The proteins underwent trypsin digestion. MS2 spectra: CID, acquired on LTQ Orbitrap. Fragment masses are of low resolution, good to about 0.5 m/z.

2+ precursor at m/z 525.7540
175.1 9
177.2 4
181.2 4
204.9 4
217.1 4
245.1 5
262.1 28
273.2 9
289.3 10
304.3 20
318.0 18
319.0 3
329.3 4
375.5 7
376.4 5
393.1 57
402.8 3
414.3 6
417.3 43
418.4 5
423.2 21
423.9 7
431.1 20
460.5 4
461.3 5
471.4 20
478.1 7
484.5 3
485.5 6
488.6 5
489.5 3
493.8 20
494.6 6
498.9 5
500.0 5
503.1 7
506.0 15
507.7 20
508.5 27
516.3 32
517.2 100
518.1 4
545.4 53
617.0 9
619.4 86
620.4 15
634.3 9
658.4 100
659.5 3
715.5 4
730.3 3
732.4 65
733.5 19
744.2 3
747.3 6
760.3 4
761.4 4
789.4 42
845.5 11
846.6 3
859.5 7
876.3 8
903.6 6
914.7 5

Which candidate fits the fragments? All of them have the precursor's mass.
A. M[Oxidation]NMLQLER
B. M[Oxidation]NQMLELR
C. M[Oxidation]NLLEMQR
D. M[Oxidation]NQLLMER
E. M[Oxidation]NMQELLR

M[Oxidation]NMLQLER, candidate A. A count of matched b and y ions gives 15 for A, 7 for B, 8 for C, 8 for D and 8 for E.

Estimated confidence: 90%
Peak assignments: 175.1 [y1] | 304.3 [y2] | 417.3 [y3] | 545.4 [y4] | 273.2 [y4++] | 658.4 [y5] | 789.4 [y6] | 262.1 [b2] | 393.1 [b3] | 634.3 [b5] | 747.3 [b6] | 245.1 [b2-NH3] | 730.3 [b6-NH3] | 859.5 [b7-NH3] | 517.2 [precursor-H2O++] | 418.4 [y3 13C] | 659.5 [y5 13C]